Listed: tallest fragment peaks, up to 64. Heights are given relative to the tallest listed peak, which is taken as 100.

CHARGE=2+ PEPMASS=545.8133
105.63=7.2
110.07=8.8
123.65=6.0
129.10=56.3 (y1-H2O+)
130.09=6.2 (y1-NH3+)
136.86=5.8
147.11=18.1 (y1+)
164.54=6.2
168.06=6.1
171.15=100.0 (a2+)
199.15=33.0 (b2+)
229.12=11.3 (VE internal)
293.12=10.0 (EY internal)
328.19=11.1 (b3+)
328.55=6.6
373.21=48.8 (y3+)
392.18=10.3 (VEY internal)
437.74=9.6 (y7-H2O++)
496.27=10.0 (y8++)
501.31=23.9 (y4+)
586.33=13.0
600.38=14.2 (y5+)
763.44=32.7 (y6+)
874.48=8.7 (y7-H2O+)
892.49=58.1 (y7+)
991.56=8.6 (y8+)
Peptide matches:
1. VVEYVKPEK (prob. 99%)
Modifications: none
Chemical formula: C51H83N11O15
Theoretical neutral mass: 1089.6070 Da
Backbone bonds with an ion: 7 of 8
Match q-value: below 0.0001
From protein: Lipoyl synthase, mitochondrial (LIP5, P32875)
Residues: 363-371
Order not shown by the fragments: P7-E8

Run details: The biological source of the sample is Saccharomyces cerevisiae. Experimental condition: material: mitochondria; genotype: wild type; method: Orbitrap Exploris 480, DDA positive mode. Digestion: trypsin. Which fragmentation method? HCD.